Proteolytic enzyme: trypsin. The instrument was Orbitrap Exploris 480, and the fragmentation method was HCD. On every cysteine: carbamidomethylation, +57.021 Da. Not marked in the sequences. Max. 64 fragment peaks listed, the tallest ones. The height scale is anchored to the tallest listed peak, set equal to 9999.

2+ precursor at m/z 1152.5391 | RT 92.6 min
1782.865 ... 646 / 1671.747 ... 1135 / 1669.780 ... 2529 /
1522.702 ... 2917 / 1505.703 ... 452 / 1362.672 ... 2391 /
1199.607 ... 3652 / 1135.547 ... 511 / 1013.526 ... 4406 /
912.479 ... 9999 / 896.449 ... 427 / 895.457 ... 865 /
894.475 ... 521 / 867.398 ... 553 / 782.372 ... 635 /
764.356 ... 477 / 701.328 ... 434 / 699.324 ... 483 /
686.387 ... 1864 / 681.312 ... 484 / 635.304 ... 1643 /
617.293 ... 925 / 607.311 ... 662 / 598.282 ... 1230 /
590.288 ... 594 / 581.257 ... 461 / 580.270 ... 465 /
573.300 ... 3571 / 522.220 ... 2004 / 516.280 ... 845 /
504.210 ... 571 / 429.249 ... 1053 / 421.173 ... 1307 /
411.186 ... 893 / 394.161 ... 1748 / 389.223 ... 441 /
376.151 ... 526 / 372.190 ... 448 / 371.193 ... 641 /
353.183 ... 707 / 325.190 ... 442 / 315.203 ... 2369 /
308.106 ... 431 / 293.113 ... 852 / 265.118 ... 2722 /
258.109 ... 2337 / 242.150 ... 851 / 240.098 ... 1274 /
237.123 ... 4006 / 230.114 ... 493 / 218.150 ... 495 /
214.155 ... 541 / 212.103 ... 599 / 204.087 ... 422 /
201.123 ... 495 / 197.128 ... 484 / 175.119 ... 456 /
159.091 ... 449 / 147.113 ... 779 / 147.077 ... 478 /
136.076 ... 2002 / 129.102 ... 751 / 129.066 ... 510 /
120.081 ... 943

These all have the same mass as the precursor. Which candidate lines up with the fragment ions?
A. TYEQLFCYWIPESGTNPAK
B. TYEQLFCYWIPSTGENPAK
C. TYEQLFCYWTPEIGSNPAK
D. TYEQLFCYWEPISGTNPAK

Candidate C. b and y ion matches: 15 for A, 15 for B, 19 for C and 15 for D.

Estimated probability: 0.99
What each peak is: F immonium 120.081, y1-H2O+ 129.102, Y immonium 136.076, y1+ 147.113, W immonium 159.091, y2-NH3+ 201.123, int NP 212.103, int QL-CO 214.155, y2+ 218.150, int EQ-CO 230.114, a2+ 237.123, int EQ-H2O 240.098, int QL 242.150, int EQ 258.109, b2+ 265.118, int YE 293.113, int FC 308.106, y3+ 315.203, int EQL-H2O 353.183, int EQL 371.193, int IGSN 372.190, b3-H2O+ 376.151, b3+ 394.161, int YEQ 421.173, y4+ 429.249, b4-H2O+ 504.210, y5+ 516.280, b4+ 522.220, y6+ 573.300, int PEIGSN 598.282, a5+ 607.311, b5-H2O+ 617.293, b5+ 635.304, y7+ 686.387, b6-H2O+ 764.356, b6+ 782.372, y9-H2O+ 894.475, y9-NH3+ 895.457, y9+ 912.479, y10+ 1013.526, y11+ 1199.607, y12+ 1362.672, y13+ 1522.702, y14+ 1669.780, y15+ 1782.865